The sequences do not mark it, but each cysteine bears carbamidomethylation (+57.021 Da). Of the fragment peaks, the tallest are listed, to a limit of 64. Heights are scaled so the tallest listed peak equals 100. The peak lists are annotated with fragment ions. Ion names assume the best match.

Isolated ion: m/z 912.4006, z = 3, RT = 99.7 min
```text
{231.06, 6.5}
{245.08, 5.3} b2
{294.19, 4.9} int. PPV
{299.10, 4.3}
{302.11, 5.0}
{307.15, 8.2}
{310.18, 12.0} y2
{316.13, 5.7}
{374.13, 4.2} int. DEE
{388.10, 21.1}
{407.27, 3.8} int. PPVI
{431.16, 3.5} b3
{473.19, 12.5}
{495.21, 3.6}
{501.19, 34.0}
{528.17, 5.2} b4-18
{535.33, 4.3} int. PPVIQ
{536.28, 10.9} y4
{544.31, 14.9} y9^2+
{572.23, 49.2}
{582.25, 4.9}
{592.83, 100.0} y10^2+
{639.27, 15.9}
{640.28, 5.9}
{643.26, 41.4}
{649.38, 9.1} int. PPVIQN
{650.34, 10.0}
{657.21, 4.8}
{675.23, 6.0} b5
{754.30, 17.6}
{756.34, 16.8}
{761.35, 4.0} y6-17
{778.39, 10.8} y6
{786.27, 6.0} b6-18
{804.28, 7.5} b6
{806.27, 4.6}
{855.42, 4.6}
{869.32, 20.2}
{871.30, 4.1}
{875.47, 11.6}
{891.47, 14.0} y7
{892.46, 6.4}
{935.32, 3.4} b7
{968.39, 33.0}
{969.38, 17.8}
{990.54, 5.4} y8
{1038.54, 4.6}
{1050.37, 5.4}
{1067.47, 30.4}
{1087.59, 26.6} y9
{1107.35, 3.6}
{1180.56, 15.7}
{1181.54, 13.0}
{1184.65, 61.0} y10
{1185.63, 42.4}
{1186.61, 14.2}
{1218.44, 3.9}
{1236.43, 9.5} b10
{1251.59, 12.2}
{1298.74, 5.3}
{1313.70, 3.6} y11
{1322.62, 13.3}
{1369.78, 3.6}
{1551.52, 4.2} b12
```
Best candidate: EDWDEEMDGEWEPPVIQNPEYK (secure, 99%)
Modified residues: none; Mass error: +15.3 ppm; Backbone bonds with an ion: 14 of 21; Protein match: Calreticulin (CALR, P27797); Position in protein: 251-272; Protein's organism: Homo sapiens; Specificity: one end was not made by the enzyme; Residues whose order the peaks leave open: E1-D2, D4-E5, D8-E10, Q17-N18, P19-E20, Y21-K22

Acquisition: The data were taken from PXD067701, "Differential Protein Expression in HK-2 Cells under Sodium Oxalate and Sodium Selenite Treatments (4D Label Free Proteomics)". The sample analysed here came from Homo sapiens. Sample details: strain: HK-2; material: cells; treatment: sodium oxalate. Digestion was done with trypsin. Fragment spectra were generated by HCD and measured on Q Exactive.